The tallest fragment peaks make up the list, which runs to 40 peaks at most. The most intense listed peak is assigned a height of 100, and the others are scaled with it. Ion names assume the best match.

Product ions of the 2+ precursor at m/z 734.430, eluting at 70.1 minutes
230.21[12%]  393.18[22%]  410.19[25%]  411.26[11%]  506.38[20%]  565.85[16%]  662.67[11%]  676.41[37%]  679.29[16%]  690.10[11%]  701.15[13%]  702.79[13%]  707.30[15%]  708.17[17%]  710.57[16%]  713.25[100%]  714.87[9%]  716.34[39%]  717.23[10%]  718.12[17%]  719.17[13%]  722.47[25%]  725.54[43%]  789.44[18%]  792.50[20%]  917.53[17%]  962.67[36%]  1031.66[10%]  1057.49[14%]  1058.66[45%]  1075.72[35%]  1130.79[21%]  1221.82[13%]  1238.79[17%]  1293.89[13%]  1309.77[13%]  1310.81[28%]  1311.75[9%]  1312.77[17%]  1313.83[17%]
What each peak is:
ion	m/z
y5	679.29
y6 +L	792.50
y7 +K(+42.01)	962.67
y8 +I	1075.72
b1 +(+229.16)-Y	393.18
b2 +I	506.38
b3 +K(+42.01)	676.41
b4 +L	789.44
b5 +Q	917.53
b6 +N	1031.66
b7 +V	1130.79
b7++	565.85
b8 +Y	1293.89
y8-NH3	1058.66
precursor-H2O++	725.54
Likeliest peptide: (+229.16)-YIK(+42.01)LQNVYR (firm, 99%)
Chemical formula: C66[13C]4H111N16[15N]O17
Calculated monoisotopic mass: 1466.8448 Da
Backbone bonds with an ion: 8 of 8
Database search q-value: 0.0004
Species: Homo sapiens
Order not shown by the fragments: none

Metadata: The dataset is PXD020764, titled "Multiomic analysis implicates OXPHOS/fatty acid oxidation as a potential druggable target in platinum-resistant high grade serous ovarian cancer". The sample analysed here came from Homo sapiens. Sample conditions: material: cells; health: high grade serous ovarian cancer; extract: acetyl-lysine peptide enrichment (acetylome); multiplexed conditions: cell line pairs (platinum-sensitive and resistant), carboplatin 8 h, 24 h or vehicle, plus bridge channel. Protein digestion was performed with trypsin. Instrument: Orbitrap Fusion; fragmentation: CID. Fragment tolerance: 0.5 m/z.